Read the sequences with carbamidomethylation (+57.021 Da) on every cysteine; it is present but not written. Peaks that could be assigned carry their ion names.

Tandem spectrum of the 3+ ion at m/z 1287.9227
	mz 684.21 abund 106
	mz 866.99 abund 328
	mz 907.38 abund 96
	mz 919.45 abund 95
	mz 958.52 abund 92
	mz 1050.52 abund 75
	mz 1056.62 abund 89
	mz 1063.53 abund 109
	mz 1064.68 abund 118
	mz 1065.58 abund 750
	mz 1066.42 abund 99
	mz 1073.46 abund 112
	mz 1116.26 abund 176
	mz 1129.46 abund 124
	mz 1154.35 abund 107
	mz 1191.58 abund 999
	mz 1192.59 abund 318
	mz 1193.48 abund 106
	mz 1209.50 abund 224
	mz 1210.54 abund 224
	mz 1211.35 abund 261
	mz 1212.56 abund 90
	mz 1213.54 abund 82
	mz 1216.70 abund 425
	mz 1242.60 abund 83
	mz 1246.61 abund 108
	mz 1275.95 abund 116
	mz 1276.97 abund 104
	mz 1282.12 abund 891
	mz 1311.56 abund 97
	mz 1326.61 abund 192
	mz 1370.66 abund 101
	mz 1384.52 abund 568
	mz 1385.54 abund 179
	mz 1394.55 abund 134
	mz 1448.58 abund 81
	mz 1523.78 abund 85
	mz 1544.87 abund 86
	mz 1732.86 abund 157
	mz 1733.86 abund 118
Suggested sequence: none found
Observed mass: 3860.746 Da

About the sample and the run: The material is from Homo sapiens. The spectra were recorded on Orbitrap Fusion. Expect fragment mass errors of up to 0.5 m/z.